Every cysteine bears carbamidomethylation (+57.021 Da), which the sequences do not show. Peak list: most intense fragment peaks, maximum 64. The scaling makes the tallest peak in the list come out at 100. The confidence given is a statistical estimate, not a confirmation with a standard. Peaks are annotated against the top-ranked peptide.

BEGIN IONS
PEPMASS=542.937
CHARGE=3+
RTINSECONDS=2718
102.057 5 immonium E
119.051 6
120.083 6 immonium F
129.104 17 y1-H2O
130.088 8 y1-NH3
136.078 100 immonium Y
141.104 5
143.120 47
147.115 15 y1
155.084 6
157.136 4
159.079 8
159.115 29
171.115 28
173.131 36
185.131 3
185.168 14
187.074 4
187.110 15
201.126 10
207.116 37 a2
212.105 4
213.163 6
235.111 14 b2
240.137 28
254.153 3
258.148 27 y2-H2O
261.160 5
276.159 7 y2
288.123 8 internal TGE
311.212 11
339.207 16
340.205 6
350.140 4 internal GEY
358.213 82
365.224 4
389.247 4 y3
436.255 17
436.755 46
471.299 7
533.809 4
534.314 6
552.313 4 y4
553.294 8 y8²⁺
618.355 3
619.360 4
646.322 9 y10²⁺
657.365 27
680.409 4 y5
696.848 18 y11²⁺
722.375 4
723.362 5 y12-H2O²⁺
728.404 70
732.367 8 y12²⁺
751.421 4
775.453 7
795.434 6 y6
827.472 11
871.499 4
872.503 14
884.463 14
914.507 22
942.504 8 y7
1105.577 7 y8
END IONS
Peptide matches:
  YATGEYFDKYIEK | high
Modifications: none | Calculated mass: 1625.7613 Da | Share of listed intensity explained: 34% | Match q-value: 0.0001 | Protein: Ribonucleoside-diphosphate reductase (nrdE, A0AAW9JVT6) | Residues: 526-538 | Species: Carnobacterium maltaromaticum | Precursor neutral mass: 1625.789 Da
Further peaks fit a co-eluting peptide: GLSVADALPGGK/2 at m/z 542.81, with 171.115 [b2]; 261.160 [y3]; 358.213 [y4]; 471.299 [y5]; 657.365 [y7]; 728.404 [y8]; 827.472 [y9]; 914.507 [y10]

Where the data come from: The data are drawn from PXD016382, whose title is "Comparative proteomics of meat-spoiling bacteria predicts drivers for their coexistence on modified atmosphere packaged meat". Sample conditions: material: bacterial cells; medium: meat simulation medium; time: exponential growth phase. Peptides were produced with trypsin as the protease. Which instrument and fragmentation? Q Exactive HF-X and HCD.